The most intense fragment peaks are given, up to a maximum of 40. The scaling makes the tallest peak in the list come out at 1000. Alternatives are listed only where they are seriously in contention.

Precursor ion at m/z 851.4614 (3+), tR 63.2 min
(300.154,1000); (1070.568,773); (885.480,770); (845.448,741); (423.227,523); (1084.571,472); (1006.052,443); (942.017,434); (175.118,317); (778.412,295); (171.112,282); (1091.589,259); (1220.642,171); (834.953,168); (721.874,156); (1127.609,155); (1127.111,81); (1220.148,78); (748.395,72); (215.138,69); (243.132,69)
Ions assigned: 171.112 is b2; 215.138 is internal LT; 243.132 is internal EL; 300.154 is b3; 721.874 is y13²⁺; 778.412 is y14²⁺; 834.953 is y15²⁺; 845.448 is b16-H2O²⁺; 885.480 is y16²⁺; 942.017 is y17²⁺; 1006.052 is y18²⁺; 1070.568 is y19²⁺; 1127.111 is y20²⁺; 1127.609 is y20²⁺ isotope; 1220.148 is y22²⁺; 1220.642 is y22²⁺ isotope
Assignment: IGELEQLTIISRDPAAPPVEYIK [90%]
Calculated mass: 2551.3898 Da
Mass error: -10.7 ppm
Explained intensity: 78%
Backbone bonds with an ion: 10 of 22
Precursor neutral mass: 2551.362 Da
Residues whose order the peaks leave open: S11-K23

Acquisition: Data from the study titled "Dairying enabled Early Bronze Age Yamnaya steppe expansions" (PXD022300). Experimental condition: organism: Homo sapiens; material: dental calculus (ancient). enzyme=trypsin. Spectrometer: Q Exactive HF.